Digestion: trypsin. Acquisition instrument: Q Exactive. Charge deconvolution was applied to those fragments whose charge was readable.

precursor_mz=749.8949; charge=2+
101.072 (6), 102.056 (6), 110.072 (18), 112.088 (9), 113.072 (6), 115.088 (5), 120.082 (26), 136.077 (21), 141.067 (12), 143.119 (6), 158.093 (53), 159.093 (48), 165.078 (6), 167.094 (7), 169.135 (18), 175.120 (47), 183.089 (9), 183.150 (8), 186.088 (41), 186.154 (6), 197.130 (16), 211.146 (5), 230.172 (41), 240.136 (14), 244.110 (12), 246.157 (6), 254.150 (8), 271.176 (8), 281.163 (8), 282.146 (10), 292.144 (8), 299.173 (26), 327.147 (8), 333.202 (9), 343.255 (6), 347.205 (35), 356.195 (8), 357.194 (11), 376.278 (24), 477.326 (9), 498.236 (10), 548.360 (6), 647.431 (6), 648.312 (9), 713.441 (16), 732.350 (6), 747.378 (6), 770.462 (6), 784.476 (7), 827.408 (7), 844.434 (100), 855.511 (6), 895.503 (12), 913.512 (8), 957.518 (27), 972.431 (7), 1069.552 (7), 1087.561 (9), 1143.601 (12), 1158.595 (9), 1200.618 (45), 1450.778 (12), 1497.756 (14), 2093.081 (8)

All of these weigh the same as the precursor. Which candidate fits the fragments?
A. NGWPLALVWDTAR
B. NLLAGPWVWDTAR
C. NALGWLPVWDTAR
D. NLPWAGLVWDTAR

Answer: C
How many b and y ions does each candidate match? 5 for A, 5 for B, 12 for C and 5 for D.

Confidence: confident, 99%
Fragment matches:
* 112.088 = immonium R-NH3
* 158.093 = a2
* 159.093 = immonium W
* 169.135 = int PV-CO
* 175.120 = y1
* 183.150 = int LP-CO
* 186.088 = b2
* 197.130 = int PV
* 211.146 = int LP
* 244.110 = int GW
* 246.157 = y2
* 271.176 = a3
* 281.163 = b3-H2O
* 282.146 = b3-NH3
* 299.173 = b3
* 347.205 = y3
* 356.195 = b4
* 357.194 = int LGW
* 498.236 = int PVWD
* 648.312 = y5
* 747.378 = y6
* 827.408 = y7-NH3
* 844.434 = y7
* 957.518 = y8
* 1143.601 = y9
* 1200.618 = y10